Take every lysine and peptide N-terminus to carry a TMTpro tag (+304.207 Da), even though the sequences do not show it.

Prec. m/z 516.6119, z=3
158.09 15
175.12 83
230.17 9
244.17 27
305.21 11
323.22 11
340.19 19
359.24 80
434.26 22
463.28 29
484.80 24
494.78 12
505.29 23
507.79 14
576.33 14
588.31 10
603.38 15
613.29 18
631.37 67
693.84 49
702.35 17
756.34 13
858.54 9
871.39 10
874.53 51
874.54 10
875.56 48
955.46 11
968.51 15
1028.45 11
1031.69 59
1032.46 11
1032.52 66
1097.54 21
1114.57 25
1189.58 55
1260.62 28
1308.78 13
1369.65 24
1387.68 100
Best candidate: EAANRNNDALR
How sure: 0.99
Not ruled out: none close
Calculated mass: 1546.8137 Da | Error: +0.1 ppm | Explained intensity: 36% | Bond coverage: 8 of 10 | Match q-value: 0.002 | Organism: Mus musculus | Measured neutral mass: 1546.814 Da
What each peak is: 158.09 is y1-NH3 | 175.12 is y1 | 305.21 is cleaved tag | 359.24 is y3 | 434.26 is b1 | 505.29 is b2 | 576.33 is b3 | 588.31 is y5 | 702.35 is y6 | 955.46 is y8-NH3 | 1097.54 is y10-NH3 | 1114.57 is y10 | 1189.58 is b8 | 1260.62 is b9

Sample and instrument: Biological source: Mus musculus. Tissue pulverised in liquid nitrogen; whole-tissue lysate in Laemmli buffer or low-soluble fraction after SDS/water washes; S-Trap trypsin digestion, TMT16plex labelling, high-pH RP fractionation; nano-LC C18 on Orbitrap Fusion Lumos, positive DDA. The sample: strain: C57BL/6J; genotype: wild type; mixed in run: ages 6, 15, 24 and 30 months. Protease for the digest: trypsin. Spectrometer: Orbitrap Fusion Lumos.